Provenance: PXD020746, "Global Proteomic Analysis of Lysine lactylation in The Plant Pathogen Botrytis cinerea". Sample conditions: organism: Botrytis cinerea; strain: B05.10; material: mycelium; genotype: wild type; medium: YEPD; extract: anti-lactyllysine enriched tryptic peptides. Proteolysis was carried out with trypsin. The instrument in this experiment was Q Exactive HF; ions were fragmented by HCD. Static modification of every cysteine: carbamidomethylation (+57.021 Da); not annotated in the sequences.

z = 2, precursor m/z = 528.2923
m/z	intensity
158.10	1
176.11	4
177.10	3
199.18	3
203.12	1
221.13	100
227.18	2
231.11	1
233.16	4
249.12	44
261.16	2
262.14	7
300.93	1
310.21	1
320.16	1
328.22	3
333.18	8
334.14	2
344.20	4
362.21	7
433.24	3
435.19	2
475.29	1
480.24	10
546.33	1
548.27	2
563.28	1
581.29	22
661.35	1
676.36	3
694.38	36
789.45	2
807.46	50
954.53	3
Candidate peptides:
1. TFILTFADK, confident, 99%
Elemental formula: C51H78N10O14
Calculated monoisotopic mass: 1054.5699 Da
Mass error: +0.1 ppm
Bond coverage: 7 of 8
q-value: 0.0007
Peak assignments:
158.10	1	unassigned
176.11	4	unassigned
177.10	3	unassigned
199.18	3	IL-CO internal
203.12	1	unassigned
221.13	100	a2
227.18	2	IL internal
231.11	1	b2-H2O
233.16	4	FI-CO internal
249.12	44	b2
261.16	2	FI internal
262.14	7	y2
300.93	1	unassigned
310.21	1	ILT-H2O internal
320.16	1	TFA internal
328.22	3	ILT internal
333.18	8	y3
334.14	2	FAD internal
344.20	4	b3-H2O
362.21	7	b3
433.24	3	LTFA internal
435.19	2	TFAD internal
475.29	1	b4
480.24	10	y4
546.33	1	unassigned
548.27	2	unassigned
563.28	1	y5-H2O
581.29	22	y5
661.35	1	unassigned
676.36	3	y6-H2O
694.38	36	y6
789.45	2	y7-H2O
807.46	50	y7
954.53	3	y8